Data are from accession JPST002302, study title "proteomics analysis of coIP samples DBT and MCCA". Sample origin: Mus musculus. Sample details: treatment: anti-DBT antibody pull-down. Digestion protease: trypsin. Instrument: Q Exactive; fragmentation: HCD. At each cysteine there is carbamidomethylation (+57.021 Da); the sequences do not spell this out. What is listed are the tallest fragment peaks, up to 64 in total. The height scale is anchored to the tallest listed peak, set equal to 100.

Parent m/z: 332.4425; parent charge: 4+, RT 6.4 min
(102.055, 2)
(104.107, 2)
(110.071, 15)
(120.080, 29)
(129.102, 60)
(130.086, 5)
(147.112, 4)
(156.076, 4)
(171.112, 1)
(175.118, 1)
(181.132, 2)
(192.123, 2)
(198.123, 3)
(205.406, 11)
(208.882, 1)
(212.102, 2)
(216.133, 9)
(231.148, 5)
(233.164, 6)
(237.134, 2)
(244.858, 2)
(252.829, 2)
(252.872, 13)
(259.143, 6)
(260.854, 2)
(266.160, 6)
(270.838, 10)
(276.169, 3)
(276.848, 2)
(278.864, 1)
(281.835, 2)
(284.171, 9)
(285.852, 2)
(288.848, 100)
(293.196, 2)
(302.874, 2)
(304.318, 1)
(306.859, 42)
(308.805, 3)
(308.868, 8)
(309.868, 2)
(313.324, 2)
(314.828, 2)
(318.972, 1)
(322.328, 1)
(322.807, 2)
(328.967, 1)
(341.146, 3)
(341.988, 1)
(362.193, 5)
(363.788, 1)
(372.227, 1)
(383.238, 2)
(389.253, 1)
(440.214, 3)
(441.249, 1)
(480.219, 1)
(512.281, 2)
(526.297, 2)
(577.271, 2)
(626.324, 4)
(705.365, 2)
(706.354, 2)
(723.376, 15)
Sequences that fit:
1) KFISKPNEVHK	99%
Modifications: none
Precursor error: -3.5 ppm
Intensity explained: 41%
Bonds covered: 8 of 10
Protein match: Immunoglobulin heavy constant mu (Ighm, P01872)
Taxon: Mus musculus
Residues whose order the peaks leave open: K1-F2, S4-K5
Peak labels:
  102.06 immonium E
  110.07 immonium H
  120.08 immonium F
  129.10 y1-H2O+
  130.09 y1-NH3+
  147.11 y1+
  192.12 y3++
  259.14 b2-NH3+
  266.16 y2-H2O+
  276.17 b2+
  284.17 y2+
  341.15 int(PNE)
  362.19 y6++
  372.23 b3-NH3+
  383.24 y3+
  389.25 b3+
  440.21 int(PNEV)
  480.22 int(NEVH)
  512.28 y4+
  526.30 y9++
  577.27 int(PNEVH)
  626.32 y5+
  705.37 y6-H2O+
  706.35 y6-NH3+
  723.38 y6+